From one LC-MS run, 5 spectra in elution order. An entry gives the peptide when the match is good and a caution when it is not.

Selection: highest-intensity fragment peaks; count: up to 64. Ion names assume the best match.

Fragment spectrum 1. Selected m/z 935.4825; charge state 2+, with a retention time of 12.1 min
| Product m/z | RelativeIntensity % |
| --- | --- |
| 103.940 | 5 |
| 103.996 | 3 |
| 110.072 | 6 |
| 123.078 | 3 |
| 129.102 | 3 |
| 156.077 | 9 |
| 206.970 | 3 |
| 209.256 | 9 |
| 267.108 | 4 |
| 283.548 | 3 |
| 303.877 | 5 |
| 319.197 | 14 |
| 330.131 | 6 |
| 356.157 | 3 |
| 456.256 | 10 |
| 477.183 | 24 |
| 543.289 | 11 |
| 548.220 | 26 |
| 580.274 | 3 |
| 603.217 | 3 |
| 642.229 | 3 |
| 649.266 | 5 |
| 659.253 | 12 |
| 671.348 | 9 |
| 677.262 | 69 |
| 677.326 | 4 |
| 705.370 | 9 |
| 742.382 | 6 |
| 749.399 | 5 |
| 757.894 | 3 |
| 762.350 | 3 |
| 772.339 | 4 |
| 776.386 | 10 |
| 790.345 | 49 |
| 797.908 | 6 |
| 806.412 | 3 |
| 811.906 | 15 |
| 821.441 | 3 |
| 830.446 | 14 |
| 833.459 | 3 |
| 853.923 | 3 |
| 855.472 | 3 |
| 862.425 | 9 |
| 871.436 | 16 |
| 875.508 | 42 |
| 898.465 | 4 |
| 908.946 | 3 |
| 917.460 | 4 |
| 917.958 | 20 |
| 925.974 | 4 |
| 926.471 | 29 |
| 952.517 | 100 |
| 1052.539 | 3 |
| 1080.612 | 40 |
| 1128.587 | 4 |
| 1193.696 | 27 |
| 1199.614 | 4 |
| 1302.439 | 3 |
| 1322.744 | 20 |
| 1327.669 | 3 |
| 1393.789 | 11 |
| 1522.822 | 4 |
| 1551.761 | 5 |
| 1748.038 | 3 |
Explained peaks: y3+ +ATK at 319.197; y4+ +H at 456.256; y5+ +S at 543.289; y6+ +Q at 671.348; y7+ +A at 742.382; y8+ +L at 855.472; y9+ +P at 952.517; y10+ +K at 1080.612; y11+ +I at 1193.696; y12+ +E at 1322.744; y13+ +A at 1393.789; y14+ +E at 1522.822; y15++ +H at 830.446; b4+ at 477.183; b5+ +A at 548.220; b6+ +E at 677.262; b7+ +I at 790.345; b10+ +KPL at 1128.587; b11+ +A at 1199.614; b12+ +Q at 1327.669; b14+ +SH at 1551.761; b14++ at 776.386; b15++ +A at 811.906; b16++ +T at 862.425; y1-H2O+ at 129.102; y15-H2O++ at 821.441; y16-NH3++ at 898.465; b3-H2O+ at 330.131; b6-H2O+ at 659.253; b7-H2O+ at 772.339; b16-NH3++ at 853.923; a6+ at 649.266; a7+ at 762.350; prec-H2O++ at 926.471; HE internal at 267.108; H immonium at 110.072
Peptide call: GH[Oxidation]HEAEIKPLAQSHATK, probability 0.35; or GH[Oxidation]HEAELKPLAQSHATK, probability 0.35

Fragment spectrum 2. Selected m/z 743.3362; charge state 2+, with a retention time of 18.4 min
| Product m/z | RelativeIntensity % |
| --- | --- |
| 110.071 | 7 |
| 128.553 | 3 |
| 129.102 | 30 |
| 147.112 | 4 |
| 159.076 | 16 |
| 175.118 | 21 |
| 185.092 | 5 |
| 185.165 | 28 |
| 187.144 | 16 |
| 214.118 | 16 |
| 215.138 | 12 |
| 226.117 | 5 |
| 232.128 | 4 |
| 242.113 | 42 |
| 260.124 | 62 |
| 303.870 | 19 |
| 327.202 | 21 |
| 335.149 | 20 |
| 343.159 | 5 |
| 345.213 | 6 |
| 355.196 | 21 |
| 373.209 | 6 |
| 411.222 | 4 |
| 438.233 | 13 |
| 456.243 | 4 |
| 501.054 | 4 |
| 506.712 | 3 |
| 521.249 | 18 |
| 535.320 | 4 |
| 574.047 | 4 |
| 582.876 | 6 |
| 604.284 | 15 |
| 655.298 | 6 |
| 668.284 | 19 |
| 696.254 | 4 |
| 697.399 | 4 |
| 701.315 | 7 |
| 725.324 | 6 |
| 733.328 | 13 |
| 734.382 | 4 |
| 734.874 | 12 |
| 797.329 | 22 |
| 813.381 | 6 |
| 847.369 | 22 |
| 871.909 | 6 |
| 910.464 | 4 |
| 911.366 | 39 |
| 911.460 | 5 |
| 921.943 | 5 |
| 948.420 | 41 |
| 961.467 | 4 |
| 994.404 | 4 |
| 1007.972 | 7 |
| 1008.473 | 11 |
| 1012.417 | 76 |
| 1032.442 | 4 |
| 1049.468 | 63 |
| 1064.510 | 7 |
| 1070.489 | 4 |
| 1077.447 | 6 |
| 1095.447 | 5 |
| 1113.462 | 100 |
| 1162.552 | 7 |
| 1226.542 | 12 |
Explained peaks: y1+ +R at 175.118; y2+ +C[Carbamidomethyl] at 335.149; y4+ +SV at 521.249; y5+ +M[Oxidation] at 668.284; y6+ +Q[Deamidated] at 797.329; y7+ +N at 911.366; y8+ +T at 1012.417; y8++ at 506.712; y9+ +T at 1113.462; y10+ +L at 1226.542; b2+ +TG at 159.076; b3+ +T at 260.124; b4+ +L at 373.209; y5-CH4SO+ at 604.284; y6-CH4SO+ at 733.328; y7-CH4SO+ at 847.369; y8-CH4SO+ at 948.420; y8-H2O+ at 994.404; y9-CH4SO+ at 1049.468; y9-H2O+ at 1095.447; y10-CH4SO+ at 1162.552; y11-H2O++ at 655.298; b3-H2O+ at 242.113; b4-H2O+ at 355.196; b5-H2O+ at 456.243; a3+ at 232.128; a4+ at 345.213; TL-CO internal at 187.144; TL internal at 215.138
Peptide call: TGTLTTNQ[Deamidated]M[Oxidation]SVC[Carbamidomethyl]R, probability 0.95

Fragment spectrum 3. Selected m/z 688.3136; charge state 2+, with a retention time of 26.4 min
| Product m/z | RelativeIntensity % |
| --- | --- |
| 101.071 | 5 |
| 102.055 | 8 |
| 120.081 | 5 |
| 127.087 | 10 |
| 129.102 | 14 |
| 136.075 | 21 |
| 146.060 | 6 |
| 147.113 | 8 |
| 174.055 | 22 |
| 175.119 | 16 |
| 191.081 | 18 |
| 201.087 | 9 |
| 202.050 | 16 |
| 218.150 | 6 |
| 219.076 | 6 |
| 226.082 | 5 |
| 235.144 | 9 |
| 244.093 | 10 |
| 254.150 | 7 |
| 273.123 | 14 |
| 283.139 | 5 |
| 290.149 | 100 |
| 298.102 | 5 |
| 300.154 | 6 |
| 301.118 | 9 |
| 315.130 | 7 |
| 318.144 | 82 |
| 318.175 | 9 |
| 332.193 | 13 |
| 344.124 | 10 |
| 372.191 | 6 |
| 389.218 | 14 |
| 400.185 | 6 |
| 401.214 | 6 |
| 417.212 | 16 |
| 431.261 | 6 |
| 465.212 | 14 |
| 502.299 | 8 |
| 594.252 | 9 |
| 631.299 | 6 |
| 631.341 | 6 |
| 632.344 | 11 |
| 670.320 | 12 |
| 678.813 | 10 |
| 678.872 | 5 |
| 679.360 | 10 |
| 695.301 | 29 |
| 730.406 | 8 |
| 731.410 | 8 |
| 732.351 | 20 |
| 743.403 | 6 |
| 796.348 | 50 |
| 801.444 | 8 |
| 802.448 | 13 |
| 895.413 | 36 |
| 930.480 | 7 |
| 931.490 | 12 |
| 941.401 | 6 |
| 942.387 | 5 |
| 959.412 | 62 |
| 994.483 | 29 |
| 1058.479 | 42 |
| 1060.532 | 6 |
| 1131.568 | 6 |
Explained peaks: y1+ +K at 147.113; y3+ +NG at 318.175; y4+ +M[Oxidation] at 465.212; y5+ +E at 594.252; y6+ +T at 695.301; y7+ +T at 796.348; y8+ +Y at 959.412; y9+ +V at 1058.479; b2+ +W[Dioxidation]V at 318.144; b3+ +V at 417.212; y1-H2O+ at 129.102; y4-CH4SO+ at 401.214; y6-CH4SO+ at 631.299; y7-CH4SO+ at 732.351; y8-CH4SO+ at 895.413; y8-H2O+ at 941.401; y8-NH3+ at 942.387; y9-CH4SO+ at 994.483; a1+ at 191.081; a2+ at 290.149; a3+ at 389.218; E immonium at 102.055; Y immonium at 136.075
Peptide call: W[Dioxidation]VVYTTEM[Oxidation]NGK, probability 0.90

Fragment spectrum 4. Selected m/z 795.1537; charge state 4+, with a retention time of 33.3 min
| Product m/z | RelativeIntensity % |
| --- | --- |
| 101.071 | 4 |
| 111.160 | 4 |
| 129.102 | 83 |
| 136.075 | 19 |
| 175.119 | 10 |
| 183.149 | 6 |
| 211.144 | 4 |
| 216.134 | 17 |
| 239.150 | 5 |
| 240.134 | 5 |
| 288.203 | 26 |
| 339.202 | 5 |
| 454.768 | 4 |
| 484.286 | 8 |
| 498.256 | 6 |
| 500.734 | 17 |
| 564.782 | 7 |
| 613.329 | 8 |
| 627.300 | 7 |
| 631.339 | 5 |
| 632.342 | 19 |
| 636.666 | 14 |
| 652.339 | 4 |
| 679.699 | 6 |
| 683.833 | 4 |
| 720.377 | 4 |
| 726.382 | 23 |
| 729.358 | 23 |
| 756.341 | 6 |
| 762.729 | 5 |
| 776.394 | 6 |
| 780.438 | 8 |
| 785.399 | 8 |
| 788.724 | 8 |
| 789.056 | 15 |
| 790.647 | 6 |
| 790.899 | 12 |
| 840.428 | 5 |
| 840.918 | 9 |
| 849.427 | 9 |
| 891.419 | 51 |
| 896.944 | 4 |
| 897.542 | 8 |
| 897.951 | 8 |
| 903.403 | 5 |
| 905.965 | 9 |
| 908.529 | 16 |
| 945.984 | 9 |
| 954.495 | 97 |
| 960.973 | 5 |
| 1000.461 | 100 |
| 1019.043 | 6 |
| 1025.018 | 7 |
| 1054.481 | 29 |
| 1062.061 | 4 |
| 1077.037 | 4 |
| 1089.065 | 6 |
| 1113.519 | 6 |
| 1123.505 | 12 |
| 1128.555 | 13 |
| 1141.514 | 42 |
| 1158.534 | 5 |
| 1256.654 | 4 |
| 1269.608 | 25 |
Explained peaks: y1+ +R at 175.119; y3+ +HW at 498.256; y4+ +E at 627.300; y5+ +E at 756.341; y6+ +F at 903.403; y7+ +P at 1000.461; y7++ at 500.734; y8+ +K at 1128.555; y8++ at 564.782; y9+ +K at 1256.654; y12++ +GQQ at 785.399; y13++ +Q at 849.427; y14++ +I at 905.965; y15++ +P at 954.495; y15+++ at 636.666; y17++ +SK at 1062.061; y18+++ +Y at 762.729; b4+ at 484.286; b5+ +E at 613.329; b6+ +Y at 776.394; b7+ +D at 891.419; b8+ +Y at 1054.481; b9+ +S at 1141.514; b10+ +K at 1269.608; b11++ +P at 683.833; b15++ at 896.944; b16++ +Q at 960.973; b17++ +K at 1025.018; b18++ +K at 1089.065; b18+++ at 726.382; y13-H2O++ at 840.428; y13-NH3++ at 840.918; y15-NH3++ at 945.984; b2-NH3+ at 239.150; b9-H2O+ at 1123.505; a9+ at 1113.519; prec-NH3++++ at 790.647; PI-CO internal at 183.149; PI internal at 211.144; SK internal at 216.134; PIQ internal at 339.202; PIQGQQ internal at 652.339; Q immonium at 101.071; Y immonium at 136.075; prec-NH3++++ M+1 at 790.899
Peptide call: VRIDEYDYSKPIQGQQKKPFEEHWR selected as M+1, probability 0.99

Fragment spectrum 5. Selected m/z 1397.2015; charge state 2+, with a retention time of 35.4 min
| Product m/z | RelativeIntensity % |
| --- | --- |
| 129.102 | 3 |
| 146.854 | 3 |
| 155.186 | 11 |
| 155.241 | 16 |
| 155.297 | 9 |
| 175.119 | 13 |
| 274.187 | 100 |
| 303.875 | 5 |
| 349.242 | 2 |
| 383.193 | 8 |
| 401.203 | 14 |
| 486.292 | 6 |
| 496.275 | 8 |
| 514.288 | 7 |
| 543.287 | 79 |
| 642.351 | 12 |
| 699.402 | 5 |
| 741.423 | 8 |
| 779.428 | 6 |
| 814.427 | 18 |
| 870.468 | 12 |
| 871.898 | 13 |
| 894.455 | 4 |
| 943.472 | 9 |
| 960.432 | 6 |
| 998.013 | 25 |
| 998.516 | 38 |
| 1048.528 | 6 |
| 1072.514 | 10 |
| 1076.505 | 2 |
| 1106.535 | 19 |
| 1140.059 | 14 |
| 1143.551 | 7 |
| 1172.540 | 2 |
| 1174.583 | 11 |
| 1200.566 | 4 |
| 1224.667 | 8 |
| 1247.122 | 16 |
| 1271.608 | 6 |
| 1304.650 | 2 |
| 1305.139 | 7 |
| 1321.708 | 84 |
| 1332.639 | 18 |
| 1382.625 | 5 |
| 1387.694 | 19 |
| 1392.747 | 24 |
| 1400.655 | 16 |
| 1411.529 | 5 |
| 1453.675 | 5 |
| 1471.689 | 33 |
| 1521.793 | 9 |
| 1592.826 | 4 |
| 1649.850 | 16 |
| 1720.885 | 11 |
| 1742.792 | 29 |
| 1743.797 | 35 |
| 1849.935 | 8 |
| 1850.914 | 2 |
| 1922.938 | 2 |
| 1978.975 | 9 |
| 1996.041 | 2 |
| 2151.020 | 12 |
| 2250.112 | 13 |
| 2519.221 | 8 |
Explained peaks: y1+ +R at 175.119; y2+ +V at 274.187; y5+ +PGD at 543.287; y6+ +V at 642.351; y7+ +V at 741.423; y8+ +E at 870.468; y11+ +PKE at 1224.667; y12+ +P at 1321.708; y13+ +A at 1392.747; y14+ +E at 1521.793; y15+ +A at 1592.826; y16+ +G at 1649.850; y17+ +A at 1720.885; y18+ +E at 1849.935; y19+ +E at 1978.975; y22++ +KGD at 1140.059; y24++ +TL at 1247.122; y25++ +D at 1304.650; b4+ at 401.203; b5+ +L at 514.288; b7+ +KG at 699.402; b8+ +D at 814.427; b9+ +E at 943.472; b10+ +E at 1072.514; b11+ +A at 1143.551; b12+ +G at 1200.566; b13+ +A at 1271.608; b14+ +E at 1400.655; b15+ +A at 1471.689; b19+ at 1922.938; b22+ +EVV at 2250.112; b25+ +PGD at 2519.221; b4-H2O+ at 383.193; b5-H2O+ at 496.275; b15-H2O+ at 1453.675; a5+ at 486.292; prec-H2O++ at 1387.694
Peptide call: ALDTLKGDEEAGAEAPPKEEVVPGDVR selected as M+1, probability 0.99

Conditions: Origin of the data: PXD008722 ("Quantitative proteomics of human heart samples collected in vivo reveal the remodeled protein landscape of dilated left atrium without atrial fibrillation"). Organism of origin: Homo sapiens. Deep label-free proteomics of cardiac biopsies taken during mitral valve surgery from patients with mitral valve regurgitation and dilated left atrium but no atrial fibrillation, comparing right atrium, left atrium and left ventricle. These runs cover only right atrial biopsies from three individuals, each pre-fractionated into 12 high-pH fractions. Experimental condition: material: right atrium biopsy; clinical group: mitral valve regurgitation; fraction: 12. Proteins were digested with trypsin. Fragmentation by HCD; spectra measured on Q Exactive.